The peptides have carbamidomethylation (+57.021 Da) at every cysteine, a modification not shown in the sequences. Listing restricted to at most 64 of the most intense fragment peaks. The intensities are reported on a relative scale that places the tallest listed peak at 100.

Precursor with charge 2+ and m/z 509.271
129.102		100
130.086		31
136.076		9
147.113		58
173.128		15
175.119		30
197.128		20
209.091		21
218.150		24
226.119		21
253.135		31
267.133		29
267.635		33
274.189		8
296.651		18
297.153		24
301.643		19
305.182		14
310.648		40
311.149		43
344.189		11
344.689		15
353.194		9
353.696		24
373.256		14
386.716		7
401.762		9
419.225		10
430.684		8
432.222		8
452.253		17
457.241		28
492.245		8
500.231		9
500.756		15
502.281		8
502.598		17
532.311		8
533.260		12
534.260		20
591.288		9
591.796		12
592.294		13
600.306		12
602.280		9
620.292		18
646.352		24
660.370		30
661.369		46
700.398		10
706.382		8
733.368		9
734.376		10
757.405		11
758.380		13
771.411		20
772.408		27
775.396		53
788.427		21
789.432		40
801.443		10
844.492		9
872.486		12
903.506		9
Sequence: NKENLNSAK (99%)
Modifications: none
Calculated mass: 1016.5251 Da
Bond coverage: 8 of 8
Observed mass: 1016.527 Da
Stretches of unproven order: none
Peak annotations: 129.10 -> y1-H2O+ | 147.11 -> y1+ | 775.40 -> y7+ | 130.09 -> y1-NH3+ | 218.15 -> y2+ | 646.35 -> y6+ | 226.12 -> b2-NH3+ | 452.25 -> y8++ | 500.76 -> p-NH3++ | 305.18 -> y3+ | 344.19 -> a3+ | 419.23 -> y4+ | 532.31 -> y5+

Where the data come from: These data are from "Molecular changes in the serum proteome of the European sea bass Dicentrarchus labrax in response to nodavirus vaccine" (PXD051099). Sample species: Dicentrarchus labrax. Experimental condition: material: blood serum. Enzymatic digestion was performed using trypsin. Mass spectrometer: Orbitrap Exploris 480.